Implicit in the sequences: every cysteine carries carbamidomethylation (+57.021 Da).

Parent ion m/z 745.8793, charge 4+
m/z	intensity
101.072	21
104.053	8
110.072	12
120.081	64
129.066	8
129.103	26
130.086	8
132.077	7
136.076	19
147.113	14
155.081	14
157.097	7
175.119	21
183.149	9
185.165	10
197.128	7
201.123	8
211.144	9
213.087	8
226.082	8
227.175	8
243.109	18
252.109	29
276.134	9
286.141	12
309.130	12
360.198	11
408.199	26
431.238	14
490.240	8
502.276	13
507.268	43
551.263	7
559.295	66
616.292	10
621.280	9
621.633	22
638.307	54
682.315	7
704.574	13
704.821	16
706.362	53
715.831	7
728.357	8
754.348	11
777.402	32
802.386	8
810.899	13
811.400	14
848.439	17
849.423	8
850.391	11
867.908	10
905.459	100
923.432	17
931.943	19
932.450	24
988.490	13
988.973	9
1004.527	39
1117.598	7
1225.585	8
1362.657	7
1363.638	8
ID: NHGVVMPDANKENTLNQLVGAAFGAAGQR selected as M+1 (fairly confident)
Calculated monoisotopic mass: 2978.4781 Da
Matched intensity: 79%
Protein match: Methylmalonate-semialdehyde/malonate-semialdehyde dehydrogenase [acylating], mitochondrial (ALDH6A1, Q02252)
Taxon: Homo sapiens
Precursor neutral mass: 2979.488 Da (M+1 peak)
Residues the ladder does not order: N1-H2, P7-D8, A9-T14, G27-Q28
Peaks accounted for:
101.072	21	Q immonium
104.053	8	M immonium
110.072	12	H immonium
120.081	64	F immonium
129.066	8	GA internal
129.103	26	GV-CO internal
130.086	8	n/a
132.077	7	n/a
136.076	19	n/a
147.113	14	n/a
155.081	14	n/a
157.097	7	GV internal
175.119	21	y1+
183.149	9	n/a
185.165	10	n/a
197.128	7	n/a
201.123	8	n/a
211.144	9	n/a
213.087	8	PD internal
226.082	8	n/a
227.175	8	n/a
243.109	18	NQ internal
252.109	29	b2+
276.134	9	AFG internal
286.141	12	n/a
309.130	12	b3+
360.198	11	y3+
408.199	26	b4+
431.238	14	y4+
490.240	8	b5-NH3+
502.276	13	y5+
507.268	43	b5+
551.263	7	n/a
559.295	66	y6+
616.292	10	n/a
621.280	9	b6-NH3+
621.633	22	b17+++
638.307	54	b6+
682.315	7	n/a
704.574	13	n/a
704.821	16	n/a
706.362	53	y7+
715.831	7	n/a
728.357	8	n/a
754.348	11	b14++
777.402	32	y8+
802.386	8	b15-NH3++
810.899	13	b15++
811.400	14	b15++ isotope
848.439	17	y9+
849.423	8	n/a
850.391	11	b8+
867.908	10	b16++
905.459	100	y10+
923.432	17	b17-NH3++
931.943	19	b17++
932.450	24	b17++ isotope
988.490	13	b18++
988.973	9	n/a
1004.527	39	y11+
1117.598	7	y12+
1225.585	8	n/a
1362.657	7	n/a
1363.638	8	n/a

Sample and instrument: The sample under study is from Homo sapiens. Conditions of this sample: material: liver tissue; method: LC-MS/MS, Q Exactive HF. The proteins underwent trypsin digestion. Method used for fragmentation: HCD.